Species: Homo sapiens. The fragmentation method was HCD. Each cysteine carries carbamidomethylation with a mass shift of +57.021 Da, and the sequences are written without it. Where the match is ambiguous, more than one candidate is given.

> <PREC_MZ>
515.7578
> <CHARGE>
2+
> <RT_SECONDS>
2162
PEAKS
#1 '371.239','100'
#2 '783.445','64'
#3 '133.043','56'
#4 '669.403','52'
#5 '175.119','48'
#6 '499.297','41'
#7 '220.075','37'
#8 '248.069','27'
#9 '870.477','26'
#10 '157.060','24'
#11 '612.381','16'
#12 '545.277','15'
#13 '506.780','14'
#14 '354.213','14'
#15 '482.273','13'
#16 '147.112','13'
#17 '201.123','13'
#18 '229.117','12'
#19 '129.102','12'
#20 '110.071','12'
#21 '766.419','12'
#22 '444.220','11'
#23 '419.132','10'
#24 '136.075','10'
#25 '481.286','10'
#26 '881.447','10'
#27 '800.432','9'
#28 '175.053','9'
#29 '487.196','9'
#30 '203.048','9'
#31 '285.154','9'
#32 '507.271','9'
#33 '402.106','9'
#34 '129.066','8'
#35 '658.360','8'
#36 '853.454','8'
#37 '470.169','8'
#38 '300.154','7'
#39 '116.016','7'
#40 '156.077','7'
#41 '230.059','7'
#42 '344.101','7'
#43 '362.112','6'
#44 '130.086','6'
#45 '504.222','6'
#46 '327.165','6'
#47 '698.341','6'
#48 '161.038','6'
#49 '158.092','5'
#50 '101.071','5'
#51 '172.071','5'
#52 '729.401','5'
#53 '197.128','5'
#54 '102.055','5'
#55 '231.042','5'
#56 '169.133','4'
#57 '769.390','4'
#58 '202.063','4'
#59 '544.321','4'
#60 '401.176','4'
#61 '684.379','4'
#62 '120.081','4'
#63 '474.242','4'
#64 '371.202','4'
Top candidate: CSNGLQPVR
Reliability: high, 99%
Formula: C41H71N15O14S; Calculated mass: 1029.5026 Da; Mass error: -1.5 ppm; Share of listed intensity explained: 65%; From protein: Mucin-2 (MUC2, Q02817); Precursor neutral mass: 1029.501 Da
Fragment assignments:
175.12 → y1
371.24 → y3
499.30 → y4
612.38 → y5
669.40 → y6
783.45 → y7
870.48 → y8
248.07 → b2
362.11 → b3
419.13 → b4
158.09 → y1-NH3
354.21 → y3-NH3
481.29 → y4-H2O
482.27 → y4-NH3
766.42 → y7-NH3
853.45 → y8-NH3
230.06 → b2-H2O
344.10 → b3-H2O
402.11 → b4-NH3
133.04 → a1
220.08 → a2
169.13 → int PV-CO
172.07 → int NG
197.13 → int PV
285.15 → int NGL
101.07 → imm Q